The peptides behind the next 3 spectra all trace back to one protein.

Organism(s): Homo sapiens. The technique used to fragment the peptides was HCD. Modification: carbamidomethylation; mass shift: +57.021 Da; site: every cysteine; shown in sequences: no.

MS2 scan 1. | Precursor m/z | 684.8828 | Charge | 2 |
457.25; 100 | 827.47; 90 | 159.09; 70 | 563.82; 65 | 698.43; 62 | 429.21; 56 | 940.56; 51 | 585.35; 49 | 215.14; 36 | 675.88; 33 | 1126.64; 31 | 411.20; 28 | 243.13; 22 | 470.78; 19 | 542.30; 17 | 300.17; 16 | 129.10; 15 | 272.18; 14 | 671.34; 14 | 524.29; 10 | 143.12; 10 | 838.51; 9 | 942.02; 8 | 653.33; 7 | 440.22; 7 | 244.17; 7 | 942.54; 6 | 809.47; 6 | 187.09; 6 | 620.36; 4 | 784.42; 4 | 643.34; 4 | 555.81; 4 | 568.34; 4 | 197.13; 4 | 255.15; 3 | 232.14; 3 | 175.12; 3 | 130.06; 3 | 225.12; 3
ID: EIWLELKPQGR, confident, 99%
Fragment annotation: 159.09 imm W; 175.12 y1; 215.14 a2; 225.12 b2-H2O; 232.14 y2; 243.13 b2; 272.18 internal-IW-CO; 300.17 internal-IW; 411.20 b3-H2O; 429.21 b3; 440.22 y4-NH3; 457.25 y4; 470.78 y8++; 524.29 b4-H2O; 542.30 b4; 563.82 y9++; 585.35 y5; 620.36 y10++; 643.34 a5; 653.33 b5-H2O; 671.34 b5; 675.88 parent-H2O++; 698.43 y6; 784.42 b6; 809.47 y7-H2O; 827.47 y7; 940.56 y8; 1126.64 y9

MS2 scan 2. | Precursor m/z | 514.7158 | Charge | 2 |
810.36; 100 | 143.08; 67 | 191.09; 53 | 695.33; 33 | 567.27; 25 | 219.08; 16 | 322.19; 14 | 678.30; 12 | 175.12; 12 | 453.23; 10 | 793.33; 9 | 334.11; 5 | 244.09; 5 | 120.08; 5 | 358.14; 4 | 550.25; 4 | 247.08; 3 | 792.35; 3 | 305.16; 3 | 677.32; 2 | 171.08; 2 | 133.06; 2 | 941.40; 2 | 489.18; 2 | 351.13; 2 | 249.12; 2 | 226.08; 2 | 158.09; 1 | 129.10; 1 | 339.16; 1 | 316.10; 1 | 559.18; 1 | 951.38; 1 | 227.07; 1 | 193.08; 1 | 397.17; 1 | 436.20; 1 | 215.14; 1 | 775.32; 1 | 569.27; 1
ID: SMDQNMFR, confident, 99%
Fragment annotation: 120.08 imm F; 158.09 y1-NH3; 175.12 y1; 191.09 a2; 219.08 b2; 244.09 internal-DQ; 247.08 internal-MD; 305.16 y2-NH3; 316.10 b3-H2O; 322.19 y2; 334.11 b3; 358.14 internal-DQN; 397.17 y6-NH3++; 436.20 y3-NH3; 453.23 y3; 489.18 internal-MDQN; 550.25 y4-NH3; 559.18 b5-NH3; 567.27 y4; 678.30 y5-NH3; 695.33 y5; 792.35 y6-H2O; 793.33 y6-NH3; 810.36 y6; 941.40 y7

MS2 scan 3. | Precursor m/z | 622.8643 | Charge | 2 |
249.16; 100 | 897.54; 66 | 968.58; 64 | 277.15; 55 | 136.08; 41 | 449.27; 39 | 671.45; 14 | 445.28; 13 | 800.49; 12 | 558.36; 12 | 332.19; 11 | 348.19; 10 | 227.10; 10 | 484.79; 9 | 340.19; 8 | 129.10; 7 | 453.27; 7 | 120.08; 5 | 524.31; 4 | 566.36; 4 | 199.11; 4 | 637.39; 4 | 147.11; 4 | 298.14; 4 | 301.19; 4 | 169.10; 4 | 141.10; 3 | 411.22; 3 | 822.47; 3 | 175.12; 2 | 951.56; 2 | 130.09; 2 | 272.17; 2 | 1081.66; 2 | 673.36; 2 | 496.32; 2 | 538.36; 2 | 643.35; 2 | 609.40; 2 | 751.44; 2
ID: YIAPEILLGQK, confident, 99%
Fragment annotation: 129.10 y1-H2O; 130.09 y1-NH3; 136.08 imm Y; 141.10 internal-AP-CO; 147.11 y1; 169.10 internal-AP; 199.11 internal-PE-CO; 227.10 internal-PE; 249.16 a2; 277.15 b2; 298.14 internal-APE; 332.19 y3; 340.19 internal-PEI; 348.19 b3; 411.22 internal-IAPE; 445.28 y4; 449.27 y8++; 453.27 internal-PEIL; 484.79 y9++; 558.36 y5; 566.36 internal-PEILL; 671.45 y6; 800.49 y7; 897.54 y8; 951.56 y9-NH3; 968.58 y9; 1081.66 y10

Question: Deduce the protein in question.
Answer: Protein kinase C theta type (PRKCQ, Q04759).

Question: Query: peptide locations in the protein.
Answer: EIWLELKPQGR (104-114), YIAPEILLGQK (545-555), SMDQNMFR (685-692).

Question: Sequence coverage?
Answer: The peptides include 30 of the 706 residues of the protein (4%).